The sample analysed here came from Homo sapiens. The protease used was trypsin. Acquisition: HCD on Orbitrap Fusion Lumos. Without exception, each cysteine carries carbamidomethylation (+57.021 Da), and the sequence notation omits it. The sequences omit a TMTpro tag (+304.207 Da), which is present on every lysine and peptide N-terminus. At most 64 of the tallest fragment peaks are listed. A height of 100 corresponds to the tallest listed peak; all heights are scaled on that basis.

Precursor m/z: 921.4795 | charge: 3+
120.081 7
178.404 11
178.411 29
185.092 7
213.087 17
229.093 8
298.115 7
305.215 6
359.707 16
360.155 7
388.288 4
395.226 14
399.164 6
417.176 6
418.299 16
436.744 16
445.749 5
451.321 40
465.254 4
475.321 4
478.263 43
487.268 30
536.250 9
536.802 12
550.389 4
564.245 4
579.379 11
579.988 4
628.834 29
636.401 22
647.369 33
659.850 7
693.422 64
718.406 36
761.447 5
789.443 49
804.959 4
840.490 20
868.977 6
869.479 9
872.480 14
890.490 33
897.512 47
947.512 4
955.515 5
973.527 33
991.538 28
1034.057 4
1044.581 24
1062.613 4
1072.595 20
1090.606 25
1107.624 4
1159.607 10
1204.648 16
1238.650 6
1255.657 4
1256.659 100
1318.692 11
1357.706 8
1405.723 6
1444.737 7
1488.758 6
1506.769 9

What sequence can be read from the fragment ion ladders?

Precursor m/z = 921.4795, charge = 3+, neutral mass = 2761.417 Da.

The y ladder begins at 19.018 (water plus a proton) and is read from the C-terminus:
y1 451.321: +432.303 = K(+304.21)
y2 579.379: +128.058 = Q
y3 636.401: +57.022 = G
y4 693.422: +57.021 = G
y5 840.490: +147.068 = F
y6 897.512: +57.022 = G
y7 1044.581: +147.069 = F
y8 1159.607: +115.026 = D
y9 1256.659: +97.052 = P
y10 1357.706: +101.047 = T
y11 1444.737: +87.031 = S
From the final y ion to the whole peptide (MH+): 1317.69 = residues left unassigned

The b-ion series, read from the N-terminus, with a start of 1.007 (one proton):
b1 418.299: +417.292 = L/I with the terminal +304.21
b2 475.321: +57.022 = G
b4 647.369: +172.048 = a mass that would fit D + G
b5 718.406: +71.037 = A
b6 789.443: +71.037 = A
b7 890.490: +101.047 = T
b8 991.538: +101.048 = T
b9 1090.606: +99.068 = V
b10 1204.648: +114.042 = N
b11 1318.692: +114.044 = N
b12 1405.723: +87.031 = S
b13 1506.769: +101.046 = T

These steps get as far as LG<172.048>AATTVNNSTPDFGFGGQK, leaving the gaps open. Read L as L or I.

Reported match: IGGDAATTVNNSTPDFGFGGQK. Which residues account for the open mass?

GD weighs 172.048, for the gap of 172.048.
Total: 2761.417 Da calculated, 2761.417 Da from the precursor.

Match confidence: almost certain
Fragment assignments: {"451.32": "y1", "579.38": "y2", "636.40": "y3", "693.42": "y4", "840.49": "y5", "897.51": "y6", "1044.58": "y7", "1159.61": "y8", "1256.66": "y9", "628.83": "y9++", "1357.71": "y10", "1444.74": "y11", "418.30": "b1", "475.32": "b2", "647.37": "b4", "718.41": "b5", "789.44": "b6", "890.49": "b7", "991.54": "b8", "1090.61": "b9", "1204.65": "b10", "1318.69": "b11", "1405.72": "b12", "1506.77": "b13", "1238.65": "y9-H2O", "872.48": "b7-H2O", "973.53": "b8-H2O", "1072.60": "b9-H2O", "1488.76": "b13-H2O", "761.45": "a6", "1062.61": "a9", "185.09": "internal PD-CO", "213.09": "internal PD", "229.09": "internal NN", "360.16": "internal PDF", "417.18": "internal NNST", "564.25": "internal PDFGF", "120.08": "immonium F", "305.22": "intact tag"}